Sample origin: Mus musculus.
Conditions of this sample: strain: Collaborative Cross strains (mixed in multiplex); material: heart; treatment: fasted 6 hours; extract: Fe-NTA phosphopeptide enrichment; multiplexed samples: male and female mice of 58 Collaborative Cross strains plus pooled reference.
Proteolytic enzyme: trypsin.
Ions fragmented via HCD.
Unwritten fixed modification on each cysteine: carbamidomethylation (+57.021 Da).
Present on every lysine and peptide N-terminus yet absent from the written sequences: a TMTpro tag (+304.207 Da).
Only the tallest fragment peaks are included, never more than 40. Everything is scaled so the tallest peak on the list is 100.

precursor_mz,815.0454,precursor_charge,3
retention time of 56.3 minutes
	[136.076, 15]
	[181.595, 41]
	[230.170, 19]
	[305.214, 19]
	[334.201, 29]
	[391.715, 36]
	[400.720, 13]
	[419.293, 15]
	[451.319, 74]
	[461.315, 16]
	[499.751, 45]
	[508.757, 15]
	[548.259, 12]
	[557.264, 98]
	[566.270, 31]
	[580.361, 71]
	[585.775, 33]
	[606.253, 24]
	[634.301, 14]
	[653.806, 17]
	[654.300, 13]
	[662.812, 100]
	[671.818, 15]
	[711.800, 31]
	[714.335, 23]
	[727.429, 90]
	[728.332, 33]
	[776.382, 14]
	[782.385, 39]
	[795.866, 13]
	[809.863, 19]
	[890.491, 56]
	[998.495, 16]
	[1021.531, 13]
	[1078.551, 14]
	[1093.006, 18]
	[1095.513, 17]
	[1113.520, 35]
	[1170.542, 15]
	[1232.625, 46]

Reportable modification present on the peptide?
Yes, as follows: phosphorylation on S3.

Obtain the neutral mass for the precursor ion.
The expression (m/z − 1.00728) × 3 evaluates to 2442.114 Da.

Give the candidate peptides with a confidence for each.
1) RHS[+79.9663]DTDDGPGMYFEK: probable

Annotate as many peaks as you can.
y1 = 451.32 | y2 = 580.36 | y3 = 727.43 | y4 = 890.49 | y5 = 1021.53 | y6 = 1078.55 | y8 = 1232.63 | b1 = 461.32 | b7²⁺ = 606.25 | b10²⁺ = 711.80 | b3-H3PO4²⁺ = 334.20 | b4-H3PO4²⁺ = 391.72 | b6-H3PO4 = 998.50 | b6-H3PO4²⁺ = 499.75 | b7-H3PO4 = 1113.52 | b7-H3PO4²⁺ = 557.26 | b8-H3PO4 = 1170.54 | b8-H3PO4²⁺ = 585.78 | b9-H3PO4²⁺ = 634.30 | b10-H3PO4²⁺ = 662.81 | b11-H3PO4²⁺ = 728.33 | b12-H3PO4²⁺ = 809.86 | prec-H3PO4³⁺ = 782.39 | Imm-Y = 136.08 | tag ion = 305.21